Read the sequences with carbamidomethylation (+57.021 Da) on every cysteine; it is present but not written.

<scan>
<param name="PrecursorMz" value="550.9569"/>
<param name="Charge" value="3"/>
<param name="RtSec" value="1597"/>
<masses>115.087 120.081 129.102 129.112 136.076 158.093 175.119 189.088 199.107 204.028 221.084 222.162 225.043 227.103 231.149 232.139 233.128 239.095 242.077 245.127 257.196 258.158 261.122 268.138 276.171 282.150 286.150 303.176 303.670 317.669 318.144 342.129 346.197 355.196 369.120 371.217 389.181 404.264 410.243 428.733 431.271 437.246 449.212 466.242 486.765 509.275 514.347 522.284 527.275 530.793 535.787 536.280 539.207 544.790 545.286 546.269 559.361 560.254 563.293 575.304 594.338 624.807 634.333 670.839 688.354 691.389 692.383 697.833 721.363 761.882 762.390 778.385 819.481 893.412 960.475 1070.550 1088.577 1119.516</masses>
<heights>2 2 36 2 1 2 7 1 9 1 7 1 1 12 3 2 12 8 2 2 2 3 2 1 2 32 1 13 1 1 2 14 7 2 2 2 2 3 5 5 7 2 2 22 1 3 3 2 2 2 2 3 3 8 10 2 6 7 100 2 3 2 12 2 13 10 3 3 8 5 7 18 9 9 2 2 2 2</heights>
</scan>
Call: KKKFPEDGSAPYGAR (99%)
Modifications: none | Chemical formula: C74H115N21O22 | Mass error: -2.2 ppm | Intensity explained: 77% | Source protein: Fructose-1,6-bisphosphatase isozyme 2 (FBP2, O00757) | Residues: 230-244 | Protein's organism: Homo sapiens | Residues the ladder does not order: K3-F4, P5-E6, G13-A14
Marked peaks: 120.08 -> immonium F; 129.10 -> b2++; 136.08 -> immonium Y; 158.09 -> y1-NH3; 175.12 -> y1; 199.11 -> int(PE-CO); 227.10 -> int(PE); 233.13 -> int(PY-CO); 245.13 -> int(FP); 257.20 -> b2; 261.12 -> int(PY); 276.17 -> int(KF); 282.15 -> y5++; 286.15 -> y3-NH3; 303.18 -> y3; 317.67 -> y6++; 318.14 -> int(PYG); 342.13 -> int(PED); 371.22 -> b6-NH3++; 389.18 -> int(APYG); 404.26 -> int(KKF); 428.73 -> b7-NH3++; 437.25 -> b7++; 449.21 -> y4-NH3; 466.24 -> y4; 509.28 -> b9++; 514.35 -> b4-H2O; 535.79 -> b10-H2O++; 536.28 -> b10-NH3++; 544.79 -> b10++; 545.29 -> precursor-NH3+++; 546.27 -> y5-NH3; 560.25 -> y11++; 563.29 -> y5; 634.33 -> y6; 697.83 -> y13++; 721.36 -> y7; 761.88 -> y14++; 762.39 -> y14++ M+1; 778.39 -> y8; 893.41 -> y9; 1070.55 -> b10-H2O; 1088.58 -> b10; 1119.52 -> y11

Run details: Biological source: Homo sapiens. Fragmentation used: HCD.